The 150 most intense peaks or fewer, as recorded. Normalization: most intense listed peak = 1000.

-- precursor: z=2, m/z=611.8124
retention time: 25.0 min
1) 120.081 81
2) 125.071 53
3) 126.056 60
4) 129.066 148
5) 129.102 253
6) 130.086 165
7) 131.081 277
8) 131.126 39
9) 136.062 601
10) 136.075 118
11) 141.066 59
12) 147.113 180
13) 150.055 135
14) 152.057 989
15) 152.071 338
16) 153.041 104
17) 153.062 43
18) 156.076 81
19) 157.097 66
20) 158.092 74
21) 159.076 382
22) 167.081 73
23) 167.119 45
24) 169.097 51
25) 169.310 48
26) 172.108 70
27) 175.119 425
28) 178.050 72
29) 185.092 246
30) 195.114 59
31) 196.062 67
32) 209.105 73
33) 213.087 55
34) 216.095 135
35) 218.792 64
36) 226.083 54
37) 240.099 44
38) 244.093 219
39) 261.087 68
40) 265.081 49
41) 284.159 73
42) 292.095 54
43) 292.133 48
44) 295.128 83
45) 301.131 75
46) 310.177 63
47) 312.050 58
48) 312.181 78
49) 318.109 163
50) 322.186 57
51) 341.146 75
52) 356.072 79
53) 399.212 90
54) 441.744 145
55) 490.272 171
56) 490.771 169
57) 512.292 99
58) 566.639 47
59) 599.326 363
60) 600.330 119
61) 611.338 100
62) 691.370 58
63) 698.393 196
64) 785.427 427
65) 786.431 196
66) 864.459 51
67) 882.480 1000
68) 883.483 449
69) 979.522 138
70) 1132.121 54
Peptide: AGDPPSVSLSHR (0.99)
PTMs: none | Molecular formula: C51H83N17O18 | Calculated mass: 1221.6102 Da | Intensity explained: 45% | From protein: tRNA uridine 5-carboxymethylaminomethyl modification enzyme MnmG (mnmG, B4F0D8) | Position in protein: 175-186 | Organism: Proteus mirabilis | Observed mass: 1221.610 Da | Order taken from the database: A1-G2
Ion assignments:
* 129.066 = b2
* 158.092 = y1-17
* 175.119 = y1
* 216.095 = a3
* 226.083 = b3-18
* 244.093 = b3
* 284.159 = int. PSV
* 312.181 = y2
* 341.146 = b4
* 399.212 = y3
* 441.744 = y8^2
* 490.272 = y9^2
* 490.771 = y9^2 13C
* 512.292 = y4
* 599.326 = y5
* 600.330 = y5 13C
* 698.393 = y6
* 785.427 = y7
* 786.431 = y7 13C
* 864.459 = y8-18
* 882.480 = y8
* 883.483 = y8 13C
* 979.522 = y9

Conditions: The study's record names Candida albicans and Proteus mirabilis HI4320. Sample conditions: strain: HI4320; medium: KBM cell culture medium; treatment: none (unconditioned medium); time: 5 h. Proteolysis was carried out with trypsin. The measurements were made on Q Exactive HF.